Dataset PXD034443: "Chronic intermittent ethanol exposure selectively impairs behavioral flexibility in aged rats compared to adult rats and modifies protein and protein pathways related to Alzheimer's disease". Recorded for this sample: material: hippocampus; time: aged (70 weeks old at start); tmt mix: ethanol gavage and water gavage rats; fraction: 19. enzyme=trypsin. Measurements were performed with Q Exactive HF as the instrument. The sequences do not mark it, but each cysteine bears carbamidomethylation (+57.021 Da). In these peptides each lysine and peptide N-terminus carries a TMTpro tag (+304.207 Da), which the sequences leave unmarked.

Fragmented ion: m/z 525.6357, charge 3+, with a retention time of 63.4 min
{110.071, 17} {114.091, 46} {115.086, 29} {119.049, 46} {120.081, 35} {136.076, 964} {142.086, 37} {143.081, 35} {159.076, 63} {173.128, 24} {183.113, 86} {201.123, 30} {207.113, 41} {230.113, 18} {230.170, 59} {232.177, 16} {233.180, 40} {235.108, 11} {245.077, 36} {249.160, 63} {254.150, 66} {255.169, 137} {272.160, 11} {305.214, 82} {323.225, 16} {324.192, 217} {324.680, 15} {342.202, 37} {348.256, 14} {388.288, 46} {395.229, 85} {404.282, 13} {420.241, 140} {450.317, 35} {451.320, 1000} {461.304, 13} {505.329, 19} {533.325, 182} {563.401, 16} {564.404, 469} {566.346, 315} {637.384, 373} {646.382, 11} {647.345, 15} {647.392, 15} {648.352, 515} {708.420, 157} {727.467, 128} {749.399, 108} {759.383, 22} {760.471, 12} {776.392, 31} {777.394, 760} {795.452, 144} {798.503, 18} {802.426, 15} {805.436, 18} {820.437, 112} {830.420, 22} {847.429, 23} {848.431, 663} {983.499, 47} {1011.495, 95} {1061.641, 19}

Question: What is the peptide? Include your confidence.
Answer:
1. DLDEAYLK (0.99)

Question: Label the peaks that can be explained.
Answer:
136.076 immonium Y
207.113 int(AY-CO)
235.108 int(AY)
245.077 int(DE)
305.214 cleaved tag
420.241 b1
451.320 y1
505.329 a2
533.325 b2
564.404 y2
648.352 b3
727.467 y3
749.399 a4
759.383 b4-H2O
777.394 b4
798.503 y4
820.437 a5
830.420 b5-H2O
848.431 b5
983.499 a6
1011.495 b6

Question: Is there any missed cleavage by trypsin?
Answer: No missed cleavages.